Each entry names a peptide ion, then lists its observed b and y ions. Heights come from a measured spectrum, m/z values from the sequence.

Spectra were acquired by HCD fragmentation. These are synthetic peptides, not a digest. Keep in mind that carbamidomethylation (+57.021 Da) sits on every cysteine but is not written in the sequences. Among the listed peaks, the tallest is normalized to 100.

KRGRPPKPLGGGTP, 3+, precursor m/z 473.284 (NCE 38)
x=116.071 y=100 "y1"
x=217.118 y=4 "y2"
x=249.667 y=1 "b4++"
x=285.203 y=3 "b2"
x=342.225 y=1 "b3"
x=346.719 y=1 "b6++"
x=410.767 y=6 "b7++"
x=459.293 y=2 "b8++"
x=498.326 y=4 "b4"
x=515.835 y=4 "b9++"
x=544.346 y=7 "b10++"
x=572.857 y=10 "b11++"
x=601.367 y=30 "b12++"
x=651.891 y=9 "b13++"
x=692.431 y=4 "b6"
x=820.526 y=1 "b7"

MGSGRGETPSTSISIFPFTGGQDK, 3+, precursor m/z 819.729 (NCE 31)
x=147.113 y=16 "y1"
x=262.140 y=5 "y2"
x=276.101 y=5 "b3"
x=425.209 y=13 "y8++"
x=480.714 y=5 "b10++"
x=498.743 y=13 "y9++"
x=504.241 y=17 "y5"
x=555.285 y=6 "y10++"
x=574.754 y=13 "b12++"
x=605.289 y=21 "y6"
x=674.812 y=14 "b14++"
x=752.357 y=13 "y7"
x=776.336 y=24 "b8"
x=849.410 y=100 "y8"
x=960.420 y=7 "b10"
x=977.472 y=6 "b19++"
x=996.479 y=55 "y9"
x=1061.468 y=9 "b11"
x=1109.563 y=15 "y10"
x=1148.500 y=12 "b12"
x=1196.595 y=26 "y11"
x=1348.616 y=8 "b14"

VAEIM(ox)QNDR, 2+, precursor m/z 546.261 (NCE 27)
x=171.113 y=82 "b2"
x=175.119 y=10 "y1"
x=290.146 y=7 "y2"
x=300.155 y=67 "b3"
x=340.145 y=19 "y5++"
x=396.687 y=30 "y6++"
x=404.189 y=19 "y3"
x=413.239 y=13 "b4"
x=461.208 y=28 "y7++"
x=496.727 y=45 "y8++"
x=532.247 y=52 "y4"
x=560.275 y=7 "b5"
x=679.283 y=100 "y5"
x=688.333 y=2 "b6"
x=792.367 y=69 "y6"
x=802.376 y=1 "b7"
x=917.403 y=2 "b8"
x=921.409 y=78 "y7"
x=992.447 y=31 "y8"

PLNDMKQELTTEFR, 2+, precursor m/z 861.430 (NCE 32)
x=175.119 y=45 "y1"
x=211.144 y=38 "b2"
x=322.187 y=28 "y2"
x=325.187 y=29 "b3"
x=440.214 y=47 "b4"
x=576.306 y=18 "y9++"
x=653.325 y=22 "y5"
x=699.340 y=17 "y11++"
x=756.362 y=42 "y12++"
x=766.409 y=45 "y6"
x=895.452 y=64 "y7"
x=1023.511 y=100 "y8"
x=1151.605 y=62 "y9"
x=1282.646 y=34 "y10"
x=1397.673 y=31 "y11"
x=1511.716 y=18 "y12"

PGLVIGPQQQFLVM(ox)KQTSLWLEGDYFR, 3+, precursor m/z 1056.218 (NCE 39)
x=155.081 y=84 "b2"
x=175.119 y=18 "y1"
x=268.166 y=100 "b3"
x=322.187 y=4 "y2"
x=367.234 y=39 "b4"
x=480.318 y=6 "b5"
x=485.251 y=38 "y3"
x=537.340 y=3 "b6"
x=600.278 y=2 "y4"
x=657.299 y=19 "y5"
x=786.342 y=10 "y6"
x=890.509 y=2 "b9"
x=899.426 y=9 "y7"
x=1085.505 y=10 "y8"
x=1165.636 y=2 "b11"
x=1198.589 y=5 "y9"
x=1284.188 y=2 "b23++"
x=1285.621 y=8 "y10"
x=1386.669 y=8 "y11"
x=1514.727 y=6 "y12"
x=1642.822 y=4 "y13"